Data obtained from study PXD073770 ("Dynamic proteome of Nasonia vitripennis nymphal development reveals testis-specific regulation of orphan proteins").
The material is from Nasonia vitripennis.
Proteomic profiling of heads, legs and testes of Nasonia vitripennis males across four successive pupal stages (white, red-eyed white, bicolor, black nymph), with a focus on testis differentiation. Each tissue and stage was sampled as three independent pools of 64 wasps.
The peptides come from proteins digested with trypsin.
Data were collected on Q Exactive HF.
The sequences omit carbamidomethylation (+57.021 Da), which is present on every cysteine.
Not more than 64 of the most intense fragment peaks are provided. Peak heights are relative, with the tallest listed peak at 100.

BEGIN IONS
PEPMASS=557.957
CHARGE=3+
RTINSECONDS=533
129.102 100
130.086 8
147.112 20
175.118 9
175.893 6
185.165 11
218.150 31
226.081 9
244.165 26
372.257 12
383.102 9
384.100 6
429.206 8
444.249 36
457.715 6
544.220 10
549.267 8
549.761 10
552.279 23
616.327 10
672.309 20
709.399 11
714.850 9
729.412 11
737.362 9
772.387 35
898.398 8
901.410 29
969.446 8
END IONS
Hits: {"KANDQEEKLEDKPK": 0.99}
Monoisotopic mass: 1670.8475 Da
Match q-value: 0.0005
Protein: Pre-mRNA-splicing factor SLU7 (100114581, A0A7M7G4W6)
Observed mass: 1670.849 Da
Stretches of unproven order: A2-D4, Q5-K8, E10-D11
Peak identities:
147.112  y1+
244.165  y2+
372.257  y3+
616.327  y5+
729.412  y6+
772.387  y13++
429.206  b4+
714.850  b12++
129.102  y1-H2O+
130.086  y1-NH3+
552.279  prec-NH3+++